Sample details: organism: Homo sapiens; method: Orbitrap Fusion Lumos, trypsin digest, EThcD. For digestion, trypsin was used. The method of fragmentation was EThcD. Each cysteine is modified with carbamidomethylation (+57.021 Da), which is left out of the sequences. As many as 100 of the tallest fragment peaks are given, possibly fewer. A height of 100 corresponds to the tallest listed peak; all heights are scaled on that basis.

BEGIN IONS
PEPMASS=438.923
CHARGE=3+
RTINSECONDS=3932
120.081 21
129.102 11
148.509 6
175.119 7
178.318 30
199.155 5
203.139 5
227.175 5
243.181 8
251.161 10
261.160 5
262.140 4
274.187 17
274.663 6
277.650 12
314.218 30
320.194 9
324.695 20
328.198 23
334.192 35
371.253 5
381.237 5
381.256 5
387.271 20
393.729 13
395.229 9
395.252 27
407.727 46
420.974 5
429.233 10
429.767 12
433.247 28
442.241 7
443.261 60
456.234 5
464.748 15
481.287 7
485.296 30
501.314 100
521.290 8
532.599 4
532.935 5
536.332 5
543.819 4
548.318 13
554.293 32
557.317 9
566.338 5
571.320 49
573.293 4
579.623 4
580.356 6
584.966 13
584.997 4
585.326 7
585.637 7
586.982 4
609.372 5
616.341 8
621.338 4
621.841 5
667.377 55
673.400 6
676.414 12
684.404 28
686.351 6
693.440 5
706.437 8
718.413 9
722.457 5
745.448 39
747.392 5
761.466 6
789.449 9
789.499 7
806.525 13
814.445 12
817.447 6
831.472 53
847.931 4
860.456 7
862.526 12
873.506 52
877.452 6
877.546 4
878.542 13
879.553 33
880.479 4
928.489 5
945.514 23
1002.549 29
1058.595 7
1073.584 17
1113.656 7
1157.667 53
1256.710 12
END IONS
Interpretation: KPAEQLFNLVR (0.99)
Modified residues: none
Chemical formula: C60H99N17O16
Calculated monoisotopic mass: 1313.7456 Da
Share of listed intensity explained: 66%
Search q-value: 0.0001
Peak annotations:
y1 +R 175.119
y2 +V 274.187
y3 +L 387.271
y4 +N 501.314
y4^2 251.161
y5^2 +F 324.695
y6 +L 761.466
y6^2 381.237
z3 +LVR 371.253
z4 +N 485.296
z6 +LF 745.448
z7 +Q 873.506
z8 +E 1002.549
z9 +A 1073.584
b5 554.293
b5^2 277.650
b6 +L 667.377
b6^2 334.192
b7 +F 814.445
b7^2 407.727
b8 +N 928.489
b8^2 464.748
b9^2 +L 521.290
c2 +KP 243.181
c3 +A 314.218
c4 +E 443.261
c5 +Q 571.320
c6 +L 684.404
c7 +F 831.472
c8 +N 945.514
c9 +L 1058.595
c10 +V 1157.667
b8-NH3^2 456.234
precursor-NH3^3 433.247
internal-LF 261.160
internal-PAEQLF 686.351
immonium F 120.081